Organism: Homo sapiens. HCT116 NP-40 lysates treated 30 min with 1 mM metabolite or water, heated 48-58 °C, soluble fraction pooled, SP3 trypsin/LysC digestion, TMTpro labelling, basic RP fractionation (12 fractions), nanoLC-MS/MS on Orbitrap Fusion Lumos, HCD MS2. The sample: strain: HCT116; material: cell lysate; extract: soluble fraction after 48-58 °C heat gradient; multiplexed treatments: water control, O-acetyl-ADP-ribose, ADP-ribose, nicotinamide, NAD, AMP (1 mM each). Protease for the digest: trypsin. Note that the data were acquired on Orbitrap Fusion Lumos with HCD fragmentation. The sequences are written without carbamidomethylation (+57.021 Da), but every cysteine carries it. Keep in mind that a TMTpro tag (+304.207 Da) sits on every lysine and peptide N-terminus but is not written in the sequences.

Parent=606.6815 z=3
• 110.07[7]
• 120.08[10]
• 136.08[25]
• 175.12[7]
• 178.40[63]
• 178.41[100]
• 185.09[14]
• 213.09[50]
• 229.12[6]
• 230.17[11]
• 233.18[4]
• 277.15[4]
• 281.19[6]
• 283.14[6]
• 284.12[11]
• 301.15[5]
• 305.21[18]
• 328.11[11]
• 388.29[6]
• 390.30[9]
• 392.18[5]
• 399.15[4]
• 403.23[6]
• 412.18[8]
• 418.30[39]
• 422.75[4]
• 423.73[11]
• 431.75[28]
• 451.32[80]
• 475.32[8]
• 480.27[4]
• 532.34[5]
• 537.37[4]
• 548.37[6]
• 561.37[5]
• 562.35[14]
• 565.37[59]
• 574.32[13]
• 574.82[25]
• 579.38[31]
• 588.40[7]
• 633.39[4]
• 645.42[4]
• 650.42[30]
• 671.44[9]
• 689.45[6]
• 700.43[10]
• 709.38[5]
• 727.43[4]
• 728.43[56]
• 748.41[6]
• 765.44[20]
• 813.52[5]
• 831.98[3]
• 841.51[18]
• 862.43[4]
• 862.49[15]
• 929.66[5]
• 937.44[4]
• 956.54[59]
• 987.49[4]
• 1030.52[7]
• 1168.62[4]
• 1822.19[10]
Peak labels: imm(F) 120.08, imm(Y) 136.08, DP-CO internal 185.09, DP internal 213.09, LD internal 229.12, YL internal 277.15, PDA internal 284.12, tag ion 305.21, DPD internal 328.11, a1 390.30, YLD internal 392.18, DPDA internal 399.15, PDAQ internal 412.18, b1 418.30, y5-H2O++ 422.75, y5++ 431.75, y1 451.32, a2 537.37, y2-H2O 561.37, y2-NH3 562.35, b2 565.37, y2 579.38, y3-NH3 633.39, y3 650.42, a3 700.43, b3 728.43, y4-NH3 748.41, y4 765.44, a4 813.52, b4 841.51, y5 862.49, b5 956.54, b7 1168.62
Potential peptides:
1. LFYLDPDAQK, 0.99
Chemical formula: C73[13C]14H134N14[15N]4O23 | Mass error: +0.4 ppm | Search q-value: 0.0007 | Protein: Dedicator of cytokinesis protein 9 (DOCK9, Q9BZ29) | Location: 338-347 | Measured neutral mass: 1817.023 Da | Residues the ladder does not order: none